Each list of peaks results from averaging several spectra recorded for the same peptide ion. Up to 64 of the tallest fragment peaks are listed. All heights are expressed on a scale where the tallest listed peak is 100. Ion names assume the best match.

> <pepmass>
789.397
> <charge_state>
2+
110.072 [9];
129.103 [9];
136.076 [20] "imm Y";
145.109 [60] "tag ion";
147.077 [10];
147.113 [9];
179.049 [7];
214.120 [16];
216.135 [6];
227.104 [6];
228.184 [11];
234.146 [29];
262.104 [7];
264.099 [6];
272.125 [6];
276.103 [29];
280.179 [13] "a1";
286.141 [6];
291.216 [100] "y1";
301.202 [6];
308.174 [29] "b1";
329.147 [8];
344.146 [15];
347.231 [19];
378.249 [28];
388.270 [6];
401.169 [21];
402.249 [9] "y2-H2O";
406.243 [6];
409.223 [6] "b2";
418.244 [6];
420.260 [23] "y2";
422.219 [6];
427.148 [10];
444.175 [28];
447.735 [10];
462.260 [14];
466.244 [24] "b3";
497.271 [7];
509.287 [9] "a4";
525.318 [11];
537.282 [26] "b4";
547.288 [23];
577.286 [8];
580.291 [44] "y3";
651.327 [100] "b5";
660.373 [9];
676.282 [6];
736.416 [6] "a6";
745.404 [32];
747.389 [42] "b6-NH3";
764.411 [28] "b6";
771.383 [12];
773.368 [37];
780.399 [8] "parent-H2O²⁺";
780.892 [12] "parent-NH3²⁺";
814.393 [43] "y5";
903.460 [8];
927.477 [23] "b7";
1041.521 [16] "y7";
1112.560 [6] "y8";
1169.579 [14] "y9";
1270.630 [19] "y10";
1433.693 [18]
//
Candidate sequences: {"[iTRAQ4plex]-YTGANLYAC[Carbamidomethyl]EK[iTRAQ4plex]": 0.99}
Molecular formula: C64[13C]6H108N16[15N]2O21S
Matched intensity: 57%

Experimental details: The analysed material came from Plasmodium falciparum. Fragmentation used: HCD.